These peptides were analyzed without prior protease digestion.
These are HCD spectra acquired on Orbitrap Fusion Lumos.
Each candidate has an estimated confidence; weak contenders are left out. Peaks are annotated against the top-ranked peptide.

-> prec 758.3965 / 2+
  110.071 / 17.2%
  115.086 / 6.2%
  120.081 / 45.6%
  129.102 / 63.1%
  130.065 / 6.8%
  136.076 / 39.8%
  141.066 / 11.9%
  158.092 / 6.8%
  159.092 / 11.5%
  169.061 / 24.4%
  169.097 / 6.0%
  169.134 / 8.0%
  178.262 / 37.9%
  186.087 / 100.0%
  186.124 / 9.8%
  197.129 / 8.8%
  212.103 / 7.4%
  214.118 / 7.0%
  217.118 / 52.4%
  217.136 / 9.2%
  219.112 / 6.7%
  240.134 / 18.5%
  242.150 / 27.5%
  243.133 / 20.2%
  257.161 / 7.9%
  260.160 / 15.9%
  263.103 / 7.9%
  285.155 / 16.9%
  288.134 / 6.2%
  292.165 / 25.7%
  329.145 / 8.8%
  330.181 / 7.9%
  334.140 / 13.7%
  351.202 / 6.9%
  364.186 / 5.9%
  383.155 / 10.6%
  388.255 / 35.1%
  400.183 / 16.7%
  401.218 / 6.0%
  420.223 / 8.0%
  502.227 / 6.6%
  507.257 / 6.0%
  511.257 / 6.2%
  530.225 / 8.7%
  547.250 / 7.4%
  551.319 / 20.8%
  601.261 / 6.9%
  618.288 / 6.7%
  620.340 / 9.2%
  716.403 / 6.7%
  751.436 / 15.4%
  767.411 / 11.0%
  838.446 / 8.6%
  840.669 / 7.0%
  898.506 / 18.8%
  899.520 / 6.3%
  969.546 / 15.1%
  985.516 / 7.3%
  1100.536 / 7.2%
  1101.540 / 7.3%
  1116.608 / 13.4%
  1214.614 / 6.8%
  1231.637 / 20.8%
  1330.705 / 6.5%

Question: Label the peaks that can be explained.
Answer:
| m/z | ion |
|---|---|
| 120.081 | immonium F |
| 136.076 | immonium Y |
| 158.092 | a2 |
| 169.061 | b2-NH3 |
| 186.087 | b2 |
| 186.124 | internal NV-CO |
| 214.118 | internal NV |
| 219.112 | internal FA |
| 242.150 | y2-H2O |
| 243.133 | y2-NH3 |
| 257.161 | a3 |
| 260.160 | y2 |
| 263.103 | internal DF |
| 285.155 | b3 |
| 292.165 | internal YK |
| 329.145 | internal NVD |
| 334.140 | internal DFA |
| 364.186 | internal SLY |
| 383.155 | b4-NH3 |
| 388.255 | y3 |
| 400.183 | b4 |
| 420.223 | internal YKQ |
| 511.257 | internal FSLY |
| 530.225 | b5-NH3 |
| 547.250 | b5 |
| 551.319 | y4 |
| 601.261 | b6-NH3 |
| 618.288 | b6 |
| 751.436 | y6 |
| 898.506 | y7 |
| 969.546 | y8 |
| 1116.608 | y9 |
| 1214.614 | y10-NH3 |
| 1231.637 | y10 |
| 1330.705 | y11 |

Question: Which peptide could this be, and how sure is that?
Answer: ANVDFAFSLYKQL 0.99

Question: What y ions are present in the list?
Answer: y2, y3, y4, y6, y7, y8, y9, y10 and y11.